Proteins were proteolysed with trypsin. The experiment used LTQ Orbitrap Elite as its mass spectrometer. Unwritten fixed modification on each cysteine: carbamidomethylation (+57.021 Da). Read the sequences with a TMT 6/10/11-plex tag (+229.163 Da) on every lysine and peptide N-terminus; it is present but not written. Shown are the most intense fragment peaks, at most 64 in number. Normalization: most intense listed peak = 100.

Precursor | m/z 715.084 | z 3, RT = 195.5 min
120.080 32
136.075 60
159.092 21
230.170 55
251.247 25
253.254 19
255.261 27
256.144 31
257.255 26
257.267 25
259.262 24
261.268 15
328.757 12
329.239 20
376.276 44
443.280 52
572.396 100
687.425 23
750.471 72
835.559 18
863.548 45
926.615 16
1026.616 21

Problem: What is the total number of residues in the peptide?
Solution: It contains 14 residues.

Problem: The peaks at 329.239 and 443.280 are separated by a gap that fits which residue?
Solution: Observed difference: 114.041. Matching residue: asparagine (N). Residue mass: 114.043.

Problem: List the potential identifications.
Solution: VNPPLLYFPWDPVK
Probability correct: 99%
Also possible: none

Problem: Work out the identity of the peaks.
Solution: y(3) (572.396); b(5) (750.471); Y immonium (136.075); tag ion (230.170); b(2) (443.280); b(6) (863.548); y(1) (376.276); F immonium (120.080); y(4) (687.425); b(7) (1026.616); W immonium (159.092); b(1) (329.239); a(6) (835.559)

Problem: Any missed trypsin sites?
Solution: No missed cleavages.